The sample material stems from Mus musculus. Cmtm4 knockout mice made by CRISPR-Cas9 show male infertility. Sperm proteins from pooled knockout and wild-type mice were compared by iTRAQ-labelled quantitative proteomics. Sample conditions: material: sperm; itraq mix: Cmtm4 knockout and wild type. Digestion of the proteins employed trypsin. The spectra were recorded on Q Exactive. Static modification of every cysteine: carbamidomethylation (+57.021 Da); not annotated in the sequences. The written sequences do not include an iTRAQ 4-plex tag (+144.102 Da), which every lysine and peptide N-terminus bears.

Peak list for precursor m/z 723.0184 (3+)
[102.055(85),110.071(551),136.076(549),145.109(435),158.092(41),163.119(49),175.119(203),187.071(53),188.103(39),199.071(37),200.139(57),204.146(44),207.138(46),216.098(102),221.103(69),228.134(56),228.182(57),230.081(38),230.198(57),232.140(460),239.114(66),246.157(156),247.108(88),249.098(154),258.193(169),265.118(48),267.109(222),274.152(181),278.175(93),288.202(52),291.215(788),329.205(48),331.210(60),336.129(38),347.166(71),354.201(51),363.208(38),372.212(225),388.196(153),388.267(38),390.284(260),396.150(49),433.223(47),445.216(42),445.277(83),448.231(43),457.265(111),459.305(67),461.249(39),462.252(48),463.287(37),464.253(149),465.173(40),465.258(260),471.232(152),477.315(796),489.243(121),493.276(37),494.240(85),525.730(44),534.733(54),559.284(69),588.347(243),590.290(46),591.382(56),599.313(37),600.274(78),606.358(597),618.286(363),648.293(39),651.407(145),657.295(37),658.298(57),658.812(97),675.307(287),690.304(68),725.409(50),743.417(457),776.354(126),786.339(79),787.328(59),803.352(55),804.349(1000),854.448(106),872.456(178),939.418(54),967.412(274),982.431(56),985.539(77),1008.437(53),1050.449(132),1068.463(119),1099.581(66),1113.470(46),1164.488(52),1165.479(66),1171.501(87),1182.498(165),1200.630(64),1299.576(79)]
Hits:
1. ENTEGEYTNLEHESVK: 0.99
Calculated monoisotopic mass: 2166.0320 Da
Precursor error: +0.6 ppm
Backbone bonds with an ion: 15 of 15
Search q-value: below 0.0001
Species: Mus musculus
Order not shown by the fragments: none
Ion assignments:
ion	m/z
y1	291.215
y2	390.284
y3	477.315
y4	606.358
y5	743.417
y5++	372.212
y6	872.456
y7	985.539
y7++	493.276
y8	1099.581
y9	1200.630
b1	274.152
b2	388.196
b3	489.243
b4	618.286
b5	675.307
b6	804.349
b7	967.412
b8	1068.463
b9	1182.498
y3-H2O	459.305
y4-H2O	588.347
y5-H2O	725.409
y5-H2O++	363.208
y6-H2O	854.448
b3-H2O	471.232
b4-H2O	600.274
b5-H2O	657.295
b6-H2O	786.339
b6-NH3	787.328
b8-H2O	1050.449
b9-H2O	1164.488
b9-NH3	1165.479
a1	246.157
a3	461.249
a4	590.290
a6	776.354
a7	939.418
EG internal	187.071
NT-CO internal	188.103
NL-CO internal	200.139
NT internal	216.098
NL internal	228.134
EH-CO internal	239.114
YT-H2O internal	247.108
EH-H2O internal	249.098
YT internal	265.118
EH internal	267.109
EHE internal	396.150
Imm-E	102.055
Imm-H	110.071
Imm-Y	136.076
whole tag	145.109